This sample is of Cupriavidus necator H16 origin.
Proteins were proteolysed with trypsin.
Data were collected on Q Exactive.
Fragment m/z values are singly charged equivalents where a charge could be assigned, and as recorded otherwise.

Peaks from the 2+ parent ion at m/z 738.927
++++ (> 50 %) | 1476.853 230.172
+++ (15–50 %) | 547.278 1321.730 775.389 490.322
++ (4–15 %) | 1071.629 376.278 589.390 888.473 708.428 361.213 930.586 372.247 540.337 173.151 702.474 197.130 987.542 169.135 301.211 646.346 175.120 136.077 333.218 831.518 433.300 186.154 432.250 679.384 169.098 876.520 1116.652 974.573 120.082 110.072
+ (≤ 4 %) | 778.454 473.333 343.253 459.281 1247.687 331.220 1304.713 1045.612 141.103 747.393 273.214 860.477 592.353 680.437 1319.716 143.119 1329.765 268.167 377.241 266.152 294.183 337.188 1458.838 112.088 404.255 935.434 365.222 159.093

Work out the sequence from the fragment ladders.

The precursor has m/z 738.927 and charge 2+, which gives a neutral mass of 1475.839 Da.

Series: y; read from: C-terminus; start: water plus a proton (19.018):
y1 376.278: +357.260 = K(+229.16)
y2 433.300: +57.022 = G
y3 490.322: +57.022 = G
y4 589.390: +99.068 = V
y5 702.474: +113.084 = L/I
y6 831.518: +129.044 = E
y7 930.586: +99.068 = V
y8 1045.612: +115.026 = D
y9 1116.652: +71.040 = A
Final y -> MH+: 360.19 = M with the terminal +229.16

b series (read from the N-terminus; start 1.007, a proton):
b1 361.213: +360.206 = M with the terminal +229.16
b2 432.250: +71.037 = A
b3 547.278: +115.028 = D
b4 646.346: +99.068 = V
b5 775.389: +129.043 = E
b6 888.473: +113.084 = L/I
b7 987.542: +99.069 = V
From the final b ion to the full peptide (MH+, water subtracted): 471.29 = a gap that may be K(+229.16) + N (this step gives no order)

The peptide [TMT6plex]-MADVEIVGGK[TMT6plex] is the match, with a theoretical mass of 1475.842 Da. Telling L from I takes more than these masses.

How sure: 99%
Peak annotations: 230.17 is whole tag | 333.22 is a1 | 361.21 is b1 | 376.28 is y1 | 404.26 is a2 | 432.25 is b2 | 433.30 is y2 | 490.32 is y3 | 547.28 is b3 | 589.39 is y4 | 646.35 is b4 | 702.47 is y5 | 747.39 is a5 | 775.39 is b5 | 831.52 is y6 | 860.48 is a6 | 888.47 is b6 | 930.59 is y7 | 987.54 is b7 | 1045.61 is y8 | 1116.65 is y9 | 1476.85 is prec